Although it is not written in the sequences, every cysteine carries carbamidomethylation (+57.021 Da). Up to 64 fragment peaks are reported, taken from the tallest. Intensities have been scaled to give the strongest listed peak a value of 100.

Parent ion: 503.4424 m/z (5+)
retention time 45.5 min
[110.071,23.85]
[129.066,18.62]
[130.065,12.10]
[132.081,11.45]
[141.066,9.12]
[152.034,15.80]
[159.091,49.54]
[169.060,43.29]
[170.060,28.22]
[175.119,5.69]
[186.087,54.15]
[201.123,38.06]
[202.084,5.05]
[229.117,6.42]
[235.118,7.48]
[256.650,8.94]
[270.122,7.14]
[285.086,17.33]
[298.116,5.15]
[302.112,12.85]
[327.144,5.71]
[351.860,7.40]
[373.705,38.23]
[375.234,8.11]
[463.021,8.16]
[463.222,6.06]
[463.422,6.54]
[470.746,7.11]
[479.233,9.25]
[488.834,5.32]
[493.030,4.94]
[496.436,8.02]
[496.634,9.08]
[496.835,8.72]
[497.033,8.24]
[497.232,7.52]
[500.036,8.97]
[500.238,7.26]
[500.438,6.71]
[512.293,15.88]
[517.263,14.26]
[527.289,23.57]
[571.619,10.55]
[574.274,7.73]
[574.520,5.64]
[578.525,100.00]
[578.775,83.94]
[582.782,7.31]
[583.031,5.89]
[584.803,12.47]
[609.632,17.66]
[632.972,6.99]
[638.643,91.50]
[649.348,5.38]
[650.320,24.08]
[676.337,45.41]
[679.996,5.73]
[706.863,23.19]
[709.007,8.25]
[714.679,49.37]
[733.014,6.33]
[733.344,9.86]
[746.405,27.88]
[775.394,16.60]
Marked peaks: imm H (110.071), imm W (159.091), b2-NH3 (169.060), y1 (175.119), b2 (186.087), int. LS (201.123), int. SN (202.084), int. DL (229.117), int. HP (235.118), y4^2 (256.650), int. WD (302.112), y9^3 (351.860), y6^2 (373.705), y3 (375.234), y8^2 (470.746), p-NH3^5 (500.036), p-NH3^5 iso1 (500.238), p-NH3^5 iso2 (500.438), y4 (512.293), y13^3 (517.263), y9^2 (527.289), y14^3 (571.619), y10^2 (584.803), y15^3 (609.632), y16^3 (638.643), y5 (649.348), y11^2 (650.320), y17^3 (676.337), y12^2 (706.863), y18^3 (714.679), y6 (746.405), y13^2 (775.394)
Likeliest peptide: GQWDLSNYHLMDLGHPHHSIR (confidence 99%)
Modified residues: none | Matched intensity: 61% | Backbone bonds with an ion: 17 of 20 | Protein match: C-Jun-amino-terminal kinase-interacting protein 3 (MAPK8IP3, Q9UPT6) | Position in protein: 1030-1050 | Organism: Homo sapiens | Observed mass: 2512.176 Da | Residues whose order the peaks leave open: G1-Q2, G14-H15, S19-I20

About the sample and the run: The sample material stems from Homo sapiens. Fragmentation: HCD.